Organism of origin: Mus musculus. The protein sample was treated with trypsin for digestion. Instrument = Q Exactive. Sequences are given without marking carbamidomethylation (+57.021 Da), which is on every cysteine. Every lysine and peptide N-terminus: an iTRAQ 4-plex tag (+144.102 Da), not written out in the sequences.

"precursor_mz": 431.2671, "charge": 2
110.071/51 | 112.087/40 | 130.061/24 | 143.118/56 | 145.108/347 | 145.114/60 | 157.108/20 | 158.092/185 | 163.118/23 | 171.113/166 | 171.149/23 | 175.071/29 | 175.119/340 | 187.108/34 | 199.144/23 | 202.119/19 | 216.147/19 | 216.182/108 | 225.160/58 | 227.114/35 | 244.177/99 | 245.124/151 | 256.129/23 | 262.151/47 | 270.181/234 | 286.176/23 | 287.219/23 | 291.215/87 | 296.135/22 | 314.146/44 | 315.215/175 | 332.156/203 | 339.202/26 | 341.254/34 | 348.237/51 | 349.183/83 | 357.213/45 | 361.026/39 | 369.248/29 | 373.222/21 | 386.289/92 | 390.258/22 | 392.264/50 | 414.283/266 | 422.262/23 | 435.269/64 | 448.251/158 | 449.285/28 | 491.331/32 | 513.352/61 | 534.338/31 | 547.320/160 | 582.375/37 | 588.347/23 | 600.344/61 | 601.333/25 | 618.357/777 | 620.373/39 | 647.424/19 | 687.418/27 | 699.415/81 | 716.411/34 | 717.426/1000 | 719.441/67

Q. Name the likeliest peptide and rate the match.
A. VAVVSSR
Estimated confidence: very high, 99%

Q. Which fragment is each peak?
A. y1 +R 175.119, y2 +S 262.151, y3 +S 349.183, y4 +V 448.251, y5 +V 547.320, y6 +A 618.357, b1 +V 244.177, b2 +A 315.215, b3 +V 414.283, b4 +V 513.352, b6 +SS 687.418, y1-H2O 157.108, y1-NH3 158.092, y2-NH3 245.124, y3-NH3 332.156, y6-H2O 600.344, y6-NH3 601.333, b5-H2O 582.375, a1 216.182, a2 287.219, a3 386.289, prec-H2O++ 422.262, internal AV-CO 143.118, internal AV 171.113, internal VV-CO 171.149, internal SS 175.071, internal VS 187.108, internal VV 199.144, internal AVV 270.181, internal VVS 286.176, internal AVVS 357.213, R-NH3 immonium 112.087, whole tag 145.108

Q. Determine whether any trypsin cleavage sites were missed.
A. Zero missed sites.

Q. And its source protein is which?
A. BolA-like protein 1 (Bola1, Q9D8S9), residues 70 to 76.

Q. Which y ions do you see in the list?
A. y1, y2, y3, y4, y5 and y6.

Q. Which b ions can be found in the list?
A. b1, b2, b3, b4 and b6.